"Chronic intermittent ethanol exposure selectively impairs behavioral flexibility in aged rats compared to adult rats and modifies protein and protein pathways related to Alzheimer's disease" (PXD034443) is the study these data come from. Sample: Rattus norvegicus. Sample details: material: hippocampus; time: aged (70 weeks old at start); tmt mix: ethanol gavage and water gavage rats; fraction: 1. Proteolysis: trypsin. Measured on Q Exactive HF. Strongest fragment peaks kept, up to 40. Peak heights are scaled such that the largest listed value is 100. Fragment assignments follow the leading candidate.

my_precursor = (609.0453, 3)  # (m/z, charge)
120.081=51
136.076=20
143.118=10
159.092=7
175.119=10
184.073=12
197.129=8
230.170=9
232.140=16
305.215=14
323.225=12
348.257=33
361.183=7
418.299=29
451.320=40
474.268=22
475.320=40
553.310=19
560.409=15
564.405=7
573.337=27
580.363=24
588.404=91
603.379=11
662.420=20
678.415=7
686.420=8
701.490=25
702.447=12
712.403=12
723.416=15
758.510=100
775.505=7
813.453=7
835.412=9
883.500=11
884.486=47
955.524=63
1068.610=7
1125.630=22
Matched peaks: [(175.119, "y1"), (232.140, "y2"), (361.183, "y3"), (474.268, "y4"), (573.337, "y5"), (686.420, "y6"), (883.500, "y8"), (418.299, "b1"), (475.320, "b2"), (588.404, "b3"), (701.490, "b4"), (758.510, "b5"), (560.409, "a3"), (197.129, "internal T[Dehydrated]L"), (305.215, "intact tag")]
Call: [TMTpro]-LGLLGLANT[Dehydrated]LVIEGR
Match probability: 0.80
Precursor neutral mass: 1824.114 Da